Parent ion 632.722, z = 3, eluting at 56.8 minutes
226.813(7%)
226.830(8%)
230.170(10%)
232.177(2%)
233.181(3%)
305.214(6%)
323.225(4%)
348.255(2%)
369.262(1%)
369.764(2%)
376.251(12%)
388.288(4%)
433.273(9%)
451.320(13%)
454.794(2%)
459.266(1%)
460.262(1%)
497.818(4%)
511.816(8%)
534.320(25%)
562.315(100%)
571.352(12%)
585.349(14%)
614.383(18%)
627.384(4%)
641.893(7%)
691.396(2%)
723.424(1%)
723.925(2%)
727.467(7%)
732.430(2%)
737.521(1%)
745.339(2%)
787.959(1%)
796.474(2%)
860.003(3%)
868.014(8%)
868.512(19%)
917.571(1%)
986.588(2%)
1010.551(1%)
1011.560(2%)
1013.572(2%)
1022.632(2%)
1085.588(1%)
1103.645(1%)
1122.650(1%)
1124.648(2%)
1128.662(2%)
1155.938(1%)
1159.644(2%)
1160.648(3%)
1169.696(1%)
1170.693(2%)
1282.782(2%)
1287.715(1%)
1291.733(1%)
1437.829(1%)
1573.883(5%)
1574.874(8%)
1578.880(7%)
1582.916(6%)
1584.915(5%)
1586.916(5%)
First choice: (+304.21)-K(+304.21)GNNFIYK(+304.21) (prob. 0.99)
Modifications: a TMTpro tag on the N-terminus, a TMTpro tag on K1 and a TMTpro tag on K8
Elemental formula: C70[13C]21H145N15[15N]6O21
Matched intensity: 24%
Bond coverage: 6 of 7
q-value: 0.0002
Protein: Uncharacterized protein (Bd3697, Q6MH60)
Location: 259-266
Order not shown by the fragments: G2-N3
Peak annotations:
y1+	451.320
y2+	614.383
y3+	727.467
y7+	1159.644
b1+	737.521
b1++	369.262
b3++	454.794
b4+	1022.632
b4++	511.816
b5+	1169.696
b5++	585.349
b6+	1282.782
b6++	641.893
b7++	723.424
y6-NH3+	1085.588
cleaved tag	305.214
b7++ iso1	723.925
y7+ iso1	1160.648
b5+ iso1	1170.693

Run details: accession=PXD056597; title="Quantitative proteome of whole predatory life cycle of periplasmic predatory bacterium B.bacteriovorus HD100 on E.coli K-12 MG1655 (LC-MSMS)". The sample analysed here came from Bdellovibrio bacteriovorus HD100. Conditions of this sample: strain: HD100 and K-12 MG1655; material: cell pellet; genotype: wild type; medium: Ca/HEPES buffer. Protein digestion was performed with trypsin. The mass spectrometer was Orbitrap Fusion Lumos.